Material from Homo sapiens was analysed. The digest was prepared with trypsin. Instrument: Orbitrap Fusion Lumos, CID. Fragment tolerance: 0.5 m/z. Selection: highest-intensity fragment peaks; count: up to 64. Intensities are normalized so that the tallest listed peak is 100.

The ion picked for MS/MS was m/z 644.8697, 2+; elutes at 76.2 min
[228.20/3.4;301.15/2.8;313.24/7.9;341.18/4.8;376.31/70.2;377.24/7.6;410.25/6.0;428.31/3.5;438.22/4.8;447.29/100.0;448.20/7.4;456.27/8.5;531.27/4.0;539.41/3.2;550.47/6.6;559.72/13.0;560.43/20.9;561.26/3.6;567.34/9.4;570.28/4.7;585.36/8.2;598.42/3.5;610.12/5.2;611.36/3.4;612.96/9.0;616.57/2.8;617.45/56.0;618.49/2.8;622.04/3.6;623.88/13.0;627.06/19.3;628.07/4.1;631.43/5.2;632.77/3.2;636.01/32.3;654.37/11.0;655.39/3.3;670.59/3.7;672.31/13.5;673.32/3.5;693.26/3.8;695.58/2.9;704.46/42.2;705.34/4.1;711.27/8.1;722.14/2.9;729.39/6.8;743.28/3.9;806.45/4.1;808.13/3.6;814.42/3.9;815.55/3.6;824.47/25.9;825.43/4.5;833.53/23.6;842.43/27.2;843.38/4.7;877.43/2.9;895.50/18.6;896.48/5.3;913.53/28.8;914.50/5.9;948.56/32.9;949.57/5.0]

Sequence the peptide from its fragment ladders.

In neutral form, the 2+ precursor at m/z 644.8697 has a mass of 1287.725 Da.

y series from the C-terminal end, starting value H2O + H+ (19.018):
y1 376.31: +357.29 = K(+229.16)
y2 447.29: +70.98 = A
y3 560.43: +113.14 = L/I
y4 617.45: +57.02 = G
y5 704.46: +87.01 = S
y6 833.53: +129.07 = E
y7 948.56: +115.03 = D
Beyond the last y ion, up to the whole peptide (MH+): 340.17 = an unresolved gap

b series | from N-terminus | start H+ (1.007):
b(n) 228.20: +227.19 = a gap that may be A + R, or L/I + N, or Q + V (this step gives no order)
b(n) 341.18: +112.98 = L/I
b(n) 456.27: +115.09 = D
b(n) 585.36: +129.09 = E
b(n) 672.31: +86.95 = S
b(n) 729.39: +57.08 = G
b(n) 842.43: +113.04 = L/I
b(n) 913.53: +71.10 = A
Last b ion to whole peptide (MH+, less water): 357.19 = K(+229.16)

Reading, N- to C-terminus: {227.19}LDESGLAK[+229.1629] (unresolved stretches are given as masses). Mass does not tell L from I, so L stands for either.

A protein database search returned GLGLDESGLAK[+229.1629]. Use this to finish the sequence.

227.19 = GLG (calculated 227.127)
Whole peptide: calculated 1287.724 Da, measured 1287.725.

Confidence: 0.99
Peak identities: y_2 = 447.29, y_1 = 376.31, y_4 = 617.45, y_5 = 704.46, y_7 = 948.56, parent-H2O(2+) = 636.01, b_10 = 913.53, b_9 = 842.43, b_9-H2O = 824.47, y_6 = 833.53, y_3 = 560.43, b_10-H2O = 895.50, b_7 = 672.31, y_9(2+) = 559.72, b_7-H2O = 654.37, b_6-H2O = 567.34, b_5 = 456.27, b_6 = 585.36, b_8-H2O = 711.27, a_4 = 313.24, y_1 13C = 377.24, y_2 13C = 448.20, b_8 = 729.39, b_10 13C = 914.50, b_10-H2O 13C = 896.48, y_7 13C = 949.57, b_5-H2O = 438.22, b_4 = 341.18, b_9 13C = 843.38, b_9-H2O 13C = 825.43, y_5 13C = 705.34, a_9 = 814.42, y_3 13C = 561.26, a_5 = 428.31, b_7 13C = 673.32, b_3 = 228.20, b_7-H2O 13C = 655.39, y_4 13C = 618.49